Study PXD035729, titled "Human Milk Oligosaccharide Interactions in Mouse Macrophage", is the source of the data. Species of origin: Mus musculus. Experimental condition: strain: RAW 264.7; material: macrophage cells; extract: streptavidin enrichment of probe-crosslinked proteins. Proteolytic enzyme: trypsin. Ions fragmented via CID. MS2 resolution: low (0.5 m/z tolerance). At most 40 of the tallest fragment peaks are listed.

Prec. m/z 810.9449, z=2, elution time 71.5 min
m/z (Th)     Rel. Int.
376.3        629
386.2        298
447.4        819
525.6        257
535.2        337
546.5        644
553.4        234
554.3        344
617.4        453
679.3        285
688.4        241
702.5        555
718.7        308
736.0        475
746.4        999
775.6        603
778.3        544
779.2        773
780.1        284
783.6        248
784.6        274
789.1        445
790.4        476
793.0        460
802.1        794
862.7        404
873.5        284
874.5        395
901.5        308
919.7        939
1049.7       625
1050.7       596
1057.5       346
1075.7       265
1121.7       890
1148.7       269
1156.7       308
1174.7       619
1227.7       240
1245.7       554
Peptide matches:
1. SEIGIAMGSGTAVAK[+229.1629] (prob. 99%)
Modifications: a TMT 6/10/11-plex tag on K15
Chemical formula: C66[13C]4H122N17[15N]O23S
Error: -0.2 ppm
Bond coverage: 10 of 14
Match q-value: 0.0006
Source protein: Sarcoplasmic/endoplasmic reticulum calcium ATPase 2 (Atp2a2, O55143)
Protein's organism: Mus musculus
Measured neutral mass: 1619.875 Da
Peak identities: 376.3: y1; 447.4: y2; 546.5: y3; 617.4: y4; 718.7: y5; 775.6: y6; 862.7: y7; 919.7: y8; 1050.7: y9; 1121.7: y10; 702.5: b7; 1075.7: b12; 1174.7: b13; 1245.7: b14; 553.4: b6-H2O; 1227.7: b14-H2O; 802.1: prec-H2O++